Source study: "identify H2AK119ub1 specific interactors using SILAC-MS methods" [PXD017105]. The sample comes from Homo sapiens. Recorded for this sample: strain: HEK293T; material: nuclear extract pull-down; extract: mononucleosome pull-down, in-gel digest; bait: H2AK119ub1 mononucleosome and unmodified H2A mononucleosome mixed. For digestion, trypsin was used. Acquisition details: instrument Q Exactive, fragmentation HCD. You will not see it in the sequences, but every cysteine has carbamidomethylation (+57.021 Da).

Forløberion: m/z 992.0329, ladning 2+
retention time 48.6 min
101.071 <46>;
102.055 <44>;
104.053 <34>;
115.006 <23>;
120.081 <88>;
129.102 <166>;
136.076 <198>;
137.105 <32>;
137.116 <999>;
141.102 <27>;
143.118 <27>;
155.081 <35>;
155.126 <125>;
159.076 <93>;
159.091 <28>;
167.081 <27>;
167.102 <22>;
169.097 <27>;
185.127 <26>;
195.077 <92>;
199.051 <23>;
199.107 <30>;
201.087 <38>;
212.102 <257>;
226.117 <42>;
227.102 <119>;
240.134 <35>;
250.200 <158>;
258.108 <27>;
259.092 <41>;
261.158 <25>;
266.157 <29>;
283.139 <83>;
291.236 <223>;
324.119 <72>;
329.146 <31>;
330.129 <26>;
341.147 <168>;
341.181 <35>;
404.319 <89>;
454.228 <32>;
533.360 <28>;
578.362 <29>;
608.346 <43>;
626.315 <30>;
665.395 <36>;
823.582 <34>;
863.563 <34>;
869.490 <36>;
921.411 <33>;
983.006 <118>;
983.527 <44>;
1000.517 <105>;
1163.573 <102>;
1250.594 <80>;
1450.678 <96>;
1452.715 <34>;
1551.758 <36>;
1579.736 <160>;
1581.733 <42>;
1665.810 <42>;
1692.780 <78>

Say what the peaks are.
y1	155.126
y2	291.236
y3	404.319
y4	533.360
y8	983.527
b5	578.362
b6	665.395
b8	869.490
b9	1000.517
b10	1163.573
b13	1450.678
b14	1579.736
y1-18	137.116
AEE internal	330.129
Q immonium	101.071
E immonium	102.055
M immonium	104.053
F immonium	120.081
Y immonium	136.076

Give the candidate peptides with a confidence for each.
1) R[+10.0083]LQGISFGMYSAEELK[+8.0142]K[+8.0142] | 99%